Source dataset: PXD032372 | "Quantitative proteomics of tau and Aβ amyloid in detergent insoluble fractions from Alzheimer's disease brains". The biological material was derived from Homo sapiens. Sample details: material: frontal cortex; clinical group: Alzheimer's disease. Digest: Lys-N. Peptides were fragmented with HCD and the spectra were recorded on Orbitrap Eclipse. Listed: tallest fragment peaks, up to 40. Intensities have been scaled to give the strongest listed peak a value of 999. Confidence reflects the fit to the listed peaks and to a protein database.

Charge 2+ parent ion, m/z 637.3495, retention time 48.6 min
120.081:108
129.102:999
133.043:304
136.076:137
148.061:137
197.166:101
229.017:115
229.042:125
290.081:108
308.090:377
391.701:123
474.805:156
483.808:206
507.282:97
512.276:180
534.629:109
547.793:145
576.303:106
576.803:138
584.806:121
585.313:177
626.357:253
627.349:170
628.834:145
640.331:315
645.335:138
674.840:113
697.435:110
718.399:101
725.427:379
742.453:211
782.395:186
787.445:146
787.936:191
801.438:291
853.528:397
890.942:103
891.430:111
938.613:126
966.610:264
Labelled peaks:
y1+ +E	148.06
y2+ +C(+57.02)	308.09
b6+	626.36
b7+ +V	725.43
b8+ +K	853.53
b9+ +L	966.61
b9++	483.81
y2-H2O+	290.08
b9-H2O++	474.81
a7+	697.44
a9+	938.61
precursor-NH3++	628.83
Imm-C(cam)	133.04
Suggested sequence: RAVLGEVKLC(+57.02)E [probable]
Molecular formula: C54H96N16O17S | Mass error: -1.2 ppm | Share of listed intensity explained: 38% | Bond coverage: 5 of 10 | Neutral mass: 1272.684 Da